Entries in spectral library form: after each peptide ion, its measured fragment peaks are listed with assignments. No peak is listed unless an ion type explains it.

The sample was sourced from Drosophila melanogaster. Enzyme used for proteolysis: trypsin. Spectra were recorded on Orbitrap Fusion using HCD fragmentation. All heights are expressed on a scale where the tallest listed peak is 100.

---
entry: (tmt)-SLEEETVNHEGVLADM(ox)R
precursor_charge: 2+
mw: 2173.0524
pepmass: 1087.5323
m_z: [1852.910, 1680.772, 1551.743, 1423.694, 1422.694, 1398.674, 1397.670, 1294.661, 1293.652, 1268.635, 1241.636, 1240.635, 1132.573, 1131.573, 1094.541, 1093.539, 1055.533, 1017.527, 1000.523, 999.516, 989.541, 979.490, 918.460, 900.452, 891.473, 890.465, 842.433, 817.414, 789.418, 777.386, 728.351, 727.851, 719.342, 713.394, 699.841, 699.340, 688.370, 660.376, 635.320, 634.821, 559.329, 557.303, 531.332, 444.220, 430.286, 402.290, 373.182, 322.154, 317.201, 289.206, 258.156, 230.170, 175.119, 158.092, 112.087, 110.071]
I: [4, 4, 4, 7, 5, 7, 6, 8, 5, 8, 5, 4, 22, 20, 12, 11, 6, 13, 7, 6, 4, 10, 23, 7, 4, 4, 8, 18, 9, 7, 15, 9, 4, 18, 9, 7, 22, 6, 5, 5, 21, 6, 11, 4, 15, 8, 4, 25, 29, 8, 100, 43, 21, 6, 6, 12]
ion: ["b(15)", "y(15)-CH4SO", "y(14)-CH4SO", "y(13)-CH4SO M+1", "y(13)-CH4SO", "b(10) M+1", "b(10)", "y(12)-CH4SO M+1", "y(12)-CH4SO", "b(9)", "a(9) M+1", "a(9)", "b(8) M+1", "b(8)", "y(10)-CH4SO M+1", "y(10)-CH4SO", "parent-CH4SO++", "b(7)", "b(7)-H2O M+1", "b(7)-H2O", "a(7)", "y(9)-CH4SO", "b(6)", "b(6)-H2O", "a(6) M+1", "a(6)", "y(8)-CH4SO", "b(5)", "a(5)", "y(7)", "b(11)++ M+1", "b(11)++", "b(11)-NH3++", "y(7)-CH4SO", "b(10)++ M+1", "b(10)++", "b(4)", "a(4)", "b(9)++ M+1", "b(9)++", "b(3)", "y(5)-CH4SO", "a(3)", "y(4)-CH4SO", "b(2)", "a(2)", "y(3)-CH4SO", "y(2)", "b(1)", "a(1)", "y(2)-CH4SO", "cleaved tag", "y(1)", "y(1)-NH3", "immonium R-NH3", "immonium H"]
Confidence in the match: 99%

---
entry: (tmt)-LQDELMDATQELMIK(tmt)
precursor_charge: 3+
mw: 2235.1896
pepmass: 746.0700
m_z: [1246.628, 1229.611, 1228.607, 1145.571, 1074.532, 959.507, 862.527, 828.465, 800.473, 733.483, 715.382, 687.384, 620.399, 586.340, 489.359, 471.313, 376.275, 360.159, 359.154, 343.254, 315.259, 258.108, 247.074, 243.133, 240.097, 230.170, 230.113, 215.139, 212.103, 187.071, 173.092, 159.076, 155.081]
I: [5, 6, 6, 12, 38, 19, 8, 70, 10, 23, 68, 4, 42, 25, 53, 13, 100, 9, 4, 9, 4, 12, 13, 5, 4, 56, 15, 8, 6, 4, 3, 6, 4]
ion: ["b(9)", "b(9)-H2O M+1", "b(9)-H2O", "b(8)", "b(7)", "b(6)", "y(5)", "b(5)", "a(5)", "y(4)", "b(4)", "a(4)", "y(3)", "b(3)", "y(2)", "b(2)", "y(1)", "internal-LMD", "internal-TQE", "b(1)", "a(1)", "internal-QE", "internal-MD", "internal-EL", "internal-QE-H2O", "cleaved tag", "internal-TQ", "internal-EL-CO", "internal-TQ-H2O", "internal-DA", "internal-AT", "internal-DA-CO", "internal-AT-H2O"]
Confidence in the match: 99%

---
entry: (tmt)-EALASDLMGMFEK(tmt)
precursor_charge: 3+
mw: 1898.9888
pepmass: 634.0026
m_z: [1117.573, 1060.557, 971.489, 929.514, 911.502, 901.520, 840.448, 816.430, 798.420, 783.428, 701.403, 683.392, 652.387, 614.370, 543.334, 515.339, 505.318, 487.309, 430.250, 402.256, 376.275, 359.213, 277.118, 249.123, 244.158, 230.170, 203.066, 189.069, 161.074, 120.081]
I: [7, 4, 7, 23, 2, 4, 23, 100, 6, 4, 6, 4, 34, 17, 28, 3, 31, 4, 14, 2, 26, 6, 2, 3, 2, 14, 4, 5, 2, 21]
ion: ["b(9)", "b(8)", "y(6)", "b(7)", "b(7)-H2O", "a(7)", "y(5)", "b(6)", "b(6)-H2O", "y(4)", "b(5)", "b(5)-H2O", "y(3)", "b(4)", "b(3)", "a(3)", "y(2)", "y(2)-H2O", "b(2)", "a(2)", "y(1)", "b(1)", "internal-FE", "internal-FE-CO", "y(2)-H2O++", "cleaved tag", "internal-SD", "internal-MG", "internal-MG-CO", "immonium F"]
Confidence in the match: 99%

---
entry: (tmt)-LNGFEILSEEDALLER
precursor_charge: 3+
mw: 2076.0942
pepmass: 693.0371
m_z: [1287.682, 1174.592, 1156.580, 1103.628, 1085.615, 1061.510, 1043.500, 1016.595, 974.478, 956.468, 903.513, 875.518, 845.435, 827.430, 790.429, 773.404, 762.434, 716.392, 661.386, 633.391, 601.366, 530.329, 514.318, 486.324, 461.152, 457.296, 445.155, 429.198, 417.246, 400.219, 374.119, 356.108, 346.124, 343.253, 316.113, 315.259, 304.161, 300.155, 287.134, 259.092, 245.077, 243.133, 241.082, 230.170, 227.175, 227.066, 217.082, 215.139, 201.123, 199.180, 199.071, 189.087, 187.071, 185.128, 183.112, 175.119, 158.092, 120.081, 112.087]
I: [1, 12, 2, 1, 2, 34, 4, 5, 10, 3, 28, 7, 15, 2, 100, 2, 22, 15, 28, 13, 25, 5, 24, 2, 4, 6, 1, 1, 9, 3, 1, 3, 2, 5, 2, 2, 5, 2, 5, 1, 1, 2, 2, 7, 1, 1, 7, 4, 1, 2, 2, 6, 1, 1, 2, 20, 2, 23, 1]
ion: ["y(11)", "y(10)", "y(10)-H2O", "b(8)", "b(8)-H2O", "y(9)", "y(9)-H2O", "b(7)", "y(8)", "y(8)-H2O", "b(6)", "a(6)", "y(7)", "y(7)-H2O", "b(5)", "b(5)-NH3", "a(5)", "y(6)", "b(4)", "a(4)", "y(5)", "y(4)", "b(3)", "a(3)", "internal-SEED", "b(2)", "internal-EEDA", "internal-EDAL", "y(3)", "y(3)-NH3", "internal-EED", "internal-EED-H2O", "internal-SEE", "b(1)", "internal-EDA", "a(1)", "y(2)", "internal-DAL", "y(2)-NH3", "internal-EE", "internal-ED", "internal-EI", "internal-EE-H2O", "cleaved tag", "internal-IL", "internal-ED-H2O", "internal-SE", "internal-EI-CO", "internal-LS", "internal-IL-CO", "internal-SE-H2O", "internal-SE-CO", "internal-DA", "internal-AL", "internal-LS-H2O", "y(1)", "y(1)-NH3", "immonium F", "immonium R-NH3"]
Confidence in the match: 99%